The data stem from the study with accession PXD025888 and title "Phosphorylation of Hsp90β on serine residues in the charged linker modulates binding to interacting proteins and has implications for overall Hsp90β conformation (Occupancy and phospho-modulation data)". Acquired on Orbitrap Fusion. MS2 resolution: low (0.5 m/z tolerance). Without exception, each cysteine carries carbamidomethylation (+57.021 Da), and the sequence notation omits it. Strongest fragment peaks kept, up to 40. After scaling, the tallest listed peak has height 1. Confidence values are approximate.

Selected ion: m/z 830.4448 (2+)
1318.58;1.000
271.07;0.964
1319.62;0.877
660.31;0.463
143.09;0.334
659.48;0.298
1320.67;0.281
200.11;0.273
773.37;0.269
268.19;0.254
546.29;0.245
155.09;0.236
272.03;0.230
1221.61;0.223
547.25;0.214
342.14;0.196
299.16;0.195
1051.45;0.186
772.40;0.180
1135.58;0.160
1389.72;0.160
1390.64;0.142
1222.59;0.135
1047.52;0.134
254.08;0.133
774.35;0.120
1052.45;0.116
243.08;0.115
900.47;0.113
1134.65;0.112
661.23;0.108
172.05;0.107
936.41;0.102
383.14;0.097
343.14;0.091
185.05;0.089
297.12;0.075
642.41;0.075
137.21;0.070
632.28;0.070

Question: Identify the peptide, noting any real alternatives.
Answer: AAQAPSSFQLLYDLK[Label:13C(6)15N(2)] (confident, 99%)

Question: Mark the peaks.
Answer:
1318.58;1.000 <y11>
271.07;0.964 <b3>
1319.62;0.877 <y11 iso1>
660.31;0.463 <y11^2+>
143.09;0.334 <b2>
659.48;0.298 <y5>
1320.67;0.281 <?>
200.11;0.273 <?>
773.37;0.269 <?>
268.19;0.254 <y2>
546.29;0.245 <y4>
155.09;0.236 <y1>
272.03;0.230 <?>
1221.61;0.223 <y10>
547.25;0.214 <?>
342.14;0.196 <b4>
299.16;0.195 <?>
1051.45;0.186 <?>
772.40;0.180 <y6>
1135.58;0.160 <?>
1389.72;0.160 <y12>
1390.64;0.142 <y12 iso1>
1222.59;0.135 <y10 iso1>
1047.52;0.134 <y8>
254.08;0.133 <b3-NH3>
774.35;0.120 <?>
1052.45;0.116 <?>
243.08;0.115 <a3>
900.47;0.113 <y7>
1134.65;0.112 <y9>
661.23;0.108 <?>
172.05;0.107 <?>
936.41;0.102 <?>
383.14;0.097 <y3>
343.14;0.091 <?>
185.05;0.089 <?>
297.12;0.075 <?>
642.41;0.075 <y5-NH3>
137.21;0.070 <y1-H2O>
632.28;0.070 <?>

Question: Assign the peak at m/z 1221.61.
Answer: The ion y10 gives the peak at m/z 1221.61; it corresponds to the last 10 residues (SSFQLLYDLK), charge 1+.

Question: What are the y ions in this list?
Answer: y1, y2, y3, y4, y5, y6, y7, y8, y9, y10, y11 and y12.